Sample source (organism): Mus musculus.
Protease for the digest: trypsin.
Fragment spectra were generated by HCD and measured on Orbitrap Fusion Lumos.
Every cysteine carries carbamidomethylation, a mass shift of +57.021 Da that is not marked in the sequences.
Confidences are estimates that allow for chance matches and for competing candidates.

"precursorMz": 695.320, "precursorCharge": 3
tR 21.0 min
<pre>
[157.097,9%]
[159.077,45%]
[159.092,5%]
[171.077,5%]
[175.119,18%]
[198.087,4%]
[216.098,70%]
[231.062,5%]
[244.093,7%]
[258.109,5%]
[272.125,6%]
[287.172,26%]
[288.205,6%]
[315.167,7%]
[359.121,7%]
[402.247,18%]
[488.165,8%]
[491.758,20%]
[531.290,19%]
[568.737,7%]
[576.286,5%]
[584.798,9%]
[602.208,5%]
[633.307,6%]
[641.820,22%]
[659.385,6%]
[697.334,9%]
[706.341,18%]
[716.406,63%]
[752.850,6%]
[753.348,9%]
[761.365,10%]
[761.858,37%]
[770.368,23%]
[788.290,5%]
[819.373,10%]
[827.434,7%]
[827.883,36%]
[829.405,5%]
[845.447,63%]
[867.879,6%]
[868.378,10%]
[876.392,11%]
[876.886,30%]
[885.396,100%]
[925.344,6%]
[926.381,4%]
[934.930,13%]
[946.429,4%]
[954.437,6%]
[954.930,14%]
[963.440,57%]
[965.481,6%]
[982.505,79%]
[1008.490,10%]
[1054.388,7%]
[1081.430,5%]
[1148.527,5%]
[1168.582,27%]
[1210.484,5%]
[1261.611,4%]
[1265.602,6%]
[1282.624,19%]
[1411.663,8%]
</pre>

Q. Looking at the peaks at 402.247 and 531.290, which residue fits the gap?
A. Delta = 129.043; match: glutamate (E) (residue mass 129.043).

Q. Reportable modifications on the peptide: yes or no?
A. No, there is none to report.

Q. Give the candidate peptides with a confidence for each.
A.
* SAGVDDQENWHEGKENIR [0.99]

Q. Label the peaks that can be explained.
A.
m/z 157.097: internal GV
m/z 159.077: b2
m/z 159.092: imm(W)
m/z 175.119: y1
m/z 198.087: b3-18
m/z 216.098: b3
m/z 231.062: internal DD
m/z 244.093: internal DQ
m/z 258.109: internal QE
m/z 272.125: internal GVD
m/z 287.172: a4
m/z 288.205: y2
m/z 315.167: b4
m/z 359.121: internal DDQ
m/z 402.247: y3
m/z 488.165: internal DDQE
m/z 491.758: y8^2+
m/z 531.290: y4
m/z 576.286: y9-17^2+
m/z 584.798: y9^2+
m/z 633.307: y10-17^2+
m/z 641.820: y10^2+
m/z 659.385: y5
m/z 697.334: y11-18^2+
m/z 706.341: y11^2+
m/z 716.406: y6
m/z 761.365: y12-18^2+
m/z 761.858: y12-17^2+
m/z 770.368: y12^2+
m/z 819.373: y13-17^2+
m/z 827.434: y7-18
m/z 827.883: y13^2+
m/z 845.447: y7
m/z 876.392: y14-18^2+
m/z 876.886: y14-17^2+
m/z 885.396: y14^2+
m/z 934.930: y15^2+
m/z 954.437: y16-18^2+
m/z 954.930: y16-17^2+
m/z 963.440: y16^2+
m/z 965.481: y8-17
m/z 982.505: y8
m/z 1168.582: y9
m/z 1265.602: y10-17
m/z 1282.624: y10
m/z 1411.663: y11

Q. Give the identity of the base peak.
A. You are looking at y14^2+ at m/z 885.396, which corresponds to the last 14 residues (DDQENWHEGKENIR), charge 2+.

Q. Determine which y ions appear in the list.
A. y1, y2, y3, y4, y5, y6, y7, y8, y9, y10, y11, y12, y13, y14, y15 and y16.

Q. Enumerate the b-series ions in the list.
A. b2, b3 and b4.